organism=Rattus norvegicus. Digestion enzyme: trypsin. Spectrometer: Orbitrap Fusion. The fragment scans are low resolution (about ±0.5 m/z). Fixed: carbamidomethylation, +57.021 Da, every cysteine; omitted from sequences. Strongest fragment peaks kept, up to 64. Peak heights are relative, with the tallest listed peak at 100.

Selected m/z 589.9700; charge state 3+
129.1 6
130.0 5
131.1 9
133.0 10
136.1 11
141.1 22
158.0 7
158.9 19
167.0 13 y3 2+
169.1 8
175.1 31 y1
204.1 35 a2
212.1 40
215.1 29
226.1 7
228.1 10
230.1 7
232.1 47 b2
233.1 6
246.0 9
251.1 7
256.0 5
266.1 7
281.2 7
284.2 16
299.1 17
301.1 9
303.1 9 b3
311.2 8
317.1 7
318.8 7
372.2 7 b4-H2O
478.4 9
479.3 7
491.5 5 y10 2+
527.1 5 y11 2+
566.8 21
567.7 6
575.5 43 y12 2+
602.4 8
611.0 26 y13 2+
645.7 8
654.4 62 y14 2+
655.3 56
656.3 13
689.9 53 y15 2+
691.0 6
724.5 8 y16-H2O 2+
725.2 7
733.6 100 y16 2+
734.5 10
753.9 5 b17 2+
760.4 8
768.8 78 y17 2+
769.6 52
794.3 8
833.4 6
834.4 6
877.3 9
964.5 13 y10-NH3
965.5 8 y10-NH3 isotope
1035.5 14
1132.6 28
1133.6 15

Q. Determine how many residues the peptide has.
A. Residues: 19.

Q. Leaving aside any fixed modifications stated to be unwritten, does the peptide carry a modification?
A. None.

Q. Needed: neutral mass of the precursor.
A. It comes to 1766.888 Da, via (m/z − 1.00728) × 3.

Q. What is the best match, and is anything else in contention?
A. ACASASAPAGLRPGPAASR
Chance of being right: 99%

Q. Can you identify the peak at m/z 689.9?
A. m/z 689.9 is labelled y15 2+, which refers to the last 15 residues (ASAPAGLRPGPAASR), charge 2+.

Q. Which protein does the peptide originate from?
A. KIAA0930 homolog (Kiaa0930, A0ABK0L637), residues 10 to 28.